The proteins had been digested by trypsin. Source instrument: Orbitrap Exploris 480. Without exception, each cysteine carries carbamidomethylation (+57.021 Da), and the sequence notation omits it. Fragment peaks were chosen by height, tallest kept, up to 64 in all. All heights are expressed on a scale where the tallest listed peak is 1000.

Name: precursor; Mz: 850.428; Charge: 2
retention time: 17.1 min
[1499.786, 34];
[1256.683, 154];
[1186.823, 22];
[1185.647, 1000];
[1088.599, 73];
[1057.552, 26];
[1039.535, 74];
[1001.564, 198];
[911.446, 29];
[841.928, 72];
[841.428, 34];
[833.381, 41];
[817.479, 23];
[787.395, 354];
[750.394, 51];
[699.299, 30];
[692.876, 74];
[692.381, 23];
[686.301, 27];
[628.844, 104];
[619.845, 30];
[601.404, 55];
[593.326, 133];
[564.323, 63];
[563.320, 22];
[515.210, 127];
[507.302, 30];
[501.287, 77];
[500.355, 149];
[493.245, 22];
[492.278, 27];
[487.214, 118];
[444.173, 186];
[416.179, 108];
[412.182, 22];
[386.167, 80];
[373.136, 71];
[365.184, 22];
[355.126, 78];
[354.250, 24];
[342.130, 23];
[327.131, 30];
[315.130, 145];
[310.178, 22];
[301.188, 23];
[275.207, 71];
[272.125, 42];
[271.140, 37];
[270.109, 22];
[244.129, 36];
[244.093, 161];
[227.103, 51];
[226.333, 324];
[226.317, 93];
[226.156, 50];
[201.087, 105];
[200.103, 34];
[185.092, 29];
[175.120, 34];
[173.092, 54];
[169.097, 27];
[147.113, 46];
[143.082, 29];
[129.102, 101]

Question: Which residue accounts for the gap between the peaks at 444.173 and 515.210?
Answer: The spacing comes out at 71.037. That corresponds to alanine (A), residue mass 71.037.

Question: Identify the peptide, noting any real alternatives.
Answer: AEDGAAPSPSSETPKKK
Chance of being right: 99%

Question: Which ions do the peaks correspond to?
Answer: 147.11 (y1), 275.21 (y2), 500.36 (y4), 601.40 (y5), 817.48 (y7), 1001.56 (y9), 501.29 (y9^2), 1088.60 (y10), 1185.65 (y11), 593.33 (y11^2), 1256.68 (y12), 628.84 (y12^2), 692.88 (y14^2), 1499.79 (y15), 750.39 (y15^2), 201.09 (b2), 373.14 (b4), 444.17 (b5), 515.21 (b6), 699.30 (b8), 129.10 (y1-H2O), 492.28 (y9-H2O^2), 619.85 (y12-H2O^2), 355.13 (b4-H2O), 173.09 (a2), 416.18 (a5), 487.21 (a6), 841.43 (precursor-H2O^2), 143.08 (internal AA), 169.10 (internal AP), 185.09 (internal PS), 200.10 (internal GAA), 226.16 (internal PK), 244.09 (internal DGA), 272.13 (internal SPS), 315.13 (internal DGAA), 354.25 (internal PKK)

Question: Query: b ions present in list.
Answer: b2, b4, b5, b6 and b8.